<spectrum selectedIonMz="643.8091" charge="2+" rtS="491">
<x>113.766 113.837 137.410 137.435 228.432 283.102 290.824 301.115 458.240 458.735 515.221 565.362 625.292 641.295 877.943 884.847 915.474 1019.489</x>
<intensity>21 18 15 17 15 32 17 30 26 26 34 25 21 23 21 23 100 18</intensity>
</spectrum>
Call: ENGAPMNAGAVQK
Confidence: 0.60
Lower-ranked matches: something unlisted 0.40
Observed mass: 1285.604 Da
Assigned peaks: y9 at 915.474, y9^2 at 458.240, b3 at 301.115, b3-H2O at 283.102

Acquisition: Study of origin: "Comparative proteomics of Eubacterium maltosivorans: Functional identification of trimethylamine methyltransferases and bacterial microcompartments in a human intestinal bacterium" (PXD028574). Biological source: Eubacterium maltosivorans. Digestion protease: trypsin. Spectra were recorded on Orbitrap Exploris 480 using HCD fragmentation.